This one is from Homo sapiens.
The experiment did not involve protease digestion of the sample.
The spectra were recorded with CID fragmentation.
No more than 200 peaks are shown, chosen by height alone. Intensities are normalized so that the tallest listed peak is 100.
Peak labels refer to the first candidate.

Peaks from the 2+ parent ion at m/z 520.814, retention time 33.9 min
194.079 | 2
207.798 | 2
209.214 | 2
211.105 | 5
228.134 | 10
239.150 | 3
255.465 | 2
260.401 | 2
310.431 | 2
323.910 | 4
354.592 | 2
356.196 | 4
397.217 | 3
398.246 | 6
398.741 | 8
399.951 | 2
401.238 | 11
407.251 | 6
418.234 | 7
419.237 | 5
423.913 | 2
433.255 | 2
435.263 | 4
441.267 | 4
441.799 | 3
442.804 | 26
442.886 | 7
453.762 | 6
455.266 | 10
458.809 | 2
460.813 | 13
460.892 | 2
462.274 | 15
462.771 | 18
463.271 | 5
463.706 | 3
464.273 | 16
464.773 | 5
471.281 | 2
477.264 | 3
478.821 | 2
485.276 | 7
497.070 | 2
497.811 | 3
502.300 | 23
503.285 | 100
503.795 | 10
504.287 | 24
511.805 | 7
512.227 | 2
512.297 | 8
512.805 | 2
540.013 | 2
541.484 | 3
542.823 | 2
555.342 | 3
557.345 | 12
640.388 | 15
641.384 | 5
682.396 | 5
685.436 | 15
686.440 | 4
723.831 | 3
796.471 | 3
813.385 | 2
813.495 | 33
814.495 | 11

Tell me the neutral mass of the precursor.
Computed: 1039.613 Da. Method: (m/z − 1.00728) × 2.

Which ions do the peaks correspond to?
y4 at 401.238 | y5 +R at 557.345 | y6 +K at 685.436 | y7 +Q at 813.495 | y7++ at 407.251 | y8++ +Q at 471.281 | b2 +VQ at 228.134 | b3 +Q at 356.196 | b5 +KR at 640.388 | b8++ +PTA at 455.266 | y7-NH3 at 796.471 | y7-H2O++ at 398.246 | y7-NH3++ at 398.741 | y8-H2O++ at 462.274 | y8-NH3++ at 462.771 | b2-NH3 at 211.105 | p-H2O++ at 511.805 | p-NH3++ at 512.297 | y8-NH3++ isotope at 463.271 | y6 isotope at 686.440 | y7 isotope at 814.495

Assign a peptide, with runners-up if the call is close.
VQQKRPTAL (0.99)

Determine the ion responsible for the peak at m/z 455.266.
m/z 455.266 corresponds to b8++, i.e. the first 8 residues (VQQKRPTA), charge 2+.